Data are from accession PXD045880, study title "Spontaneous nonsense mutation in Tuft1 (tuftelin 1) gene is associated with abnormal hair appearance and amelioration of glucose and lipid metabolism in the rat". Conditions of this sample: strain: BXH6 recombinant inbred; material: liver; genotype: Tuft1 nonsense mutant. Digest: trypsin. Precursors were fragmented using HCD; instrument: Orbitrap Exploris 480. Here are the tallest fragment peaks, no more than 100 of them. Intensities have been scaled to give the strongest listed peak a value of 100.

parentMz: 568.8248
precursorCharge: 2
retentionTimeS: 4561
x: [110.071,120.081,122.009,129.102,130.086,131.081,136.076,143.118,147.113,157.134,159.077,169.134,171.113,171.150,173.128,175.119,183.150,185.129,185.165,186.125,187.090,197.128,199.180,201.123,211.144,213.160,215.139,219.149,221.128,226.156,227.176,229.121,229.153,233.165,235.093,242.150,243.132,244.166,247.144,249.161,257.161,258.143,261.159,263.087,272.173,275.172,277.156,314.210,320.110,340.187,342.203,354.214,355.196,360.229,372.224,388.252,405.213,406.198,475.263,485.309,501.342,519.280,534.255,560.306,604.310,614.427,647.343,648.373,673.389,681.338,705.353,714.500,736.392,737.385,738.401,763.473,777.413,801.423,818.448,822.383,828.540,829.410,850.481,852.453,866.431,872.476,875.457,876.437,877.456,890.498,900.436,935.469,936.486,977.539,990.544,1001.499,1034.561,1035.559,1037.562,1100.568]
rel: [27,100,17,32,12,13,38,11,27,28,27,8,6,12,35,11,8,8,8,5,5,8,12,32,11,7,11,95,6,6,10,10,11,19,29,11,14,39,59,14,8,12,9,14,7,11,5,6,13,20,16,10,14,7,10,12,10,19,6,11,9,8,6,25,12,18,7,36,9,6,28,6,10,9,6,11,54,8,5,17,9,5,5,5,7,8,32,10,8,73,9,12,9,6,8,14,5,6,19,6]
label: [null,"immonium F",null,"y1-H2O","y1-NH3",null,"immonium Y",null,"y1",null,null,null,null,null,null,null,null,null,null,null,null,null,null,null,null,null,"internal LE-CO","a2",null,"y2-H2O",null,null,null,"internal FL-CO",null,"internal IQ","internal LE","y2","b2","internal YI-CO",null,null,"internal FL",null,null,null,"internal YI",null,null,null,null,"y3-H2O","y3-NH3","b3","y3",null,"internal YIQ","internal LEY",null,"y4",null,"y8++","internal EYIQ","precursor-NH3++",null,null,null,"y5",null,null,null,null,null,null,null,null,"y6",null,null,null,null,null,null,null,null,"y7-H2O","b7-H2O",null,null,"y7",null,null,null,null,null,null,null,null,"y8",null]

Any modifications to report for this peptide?
No, there is none to report.

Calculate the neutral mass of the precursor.
Taking the proton mass 1.00728 off the m/z and then multiplying by 2 gives 1135.635 Da.

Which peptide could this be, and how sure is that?
VFLEYIQPK (0.99)